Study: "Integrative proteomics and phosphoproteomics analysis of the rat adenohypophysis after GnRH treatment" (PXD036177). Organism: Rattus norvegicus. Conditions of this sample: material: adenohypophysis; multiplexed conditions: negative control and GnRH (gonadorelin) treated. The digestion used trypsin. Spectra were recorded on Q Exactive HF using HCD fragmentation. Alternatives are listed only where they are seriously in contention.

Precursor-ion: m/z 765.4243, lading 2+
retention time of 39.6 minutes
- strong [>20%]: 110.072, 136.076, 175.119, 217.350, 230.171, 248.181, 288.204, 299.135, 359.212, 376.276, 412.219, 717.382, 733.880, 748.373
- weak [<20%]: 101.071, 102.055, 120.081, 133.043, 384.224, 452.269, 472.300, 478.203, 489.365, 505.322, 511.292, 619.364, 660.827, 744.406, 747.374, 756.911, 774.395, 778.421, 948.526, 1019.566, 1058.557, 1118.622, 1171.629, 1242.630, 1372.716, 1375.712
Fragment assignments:
102.055	immonium E
175.119	y1+
230.171	cleaved tag
288.204	y2+
359.212	b1+
472.300	b2+
756.911	p-NH3++
1058.557	y10+
1171.629	y11+
1242.630	b10+
Match: [+229.1629]-ELGPSGIETELR
Assignment confidence: fairly high, 90%
Alternatives: none in contention
Formula: C63[13C]4H113N16[15N]O23; Error: +2.7 ppm; Organism: Rattus norvegicus; Precursor neutral mass: 1528.834 Da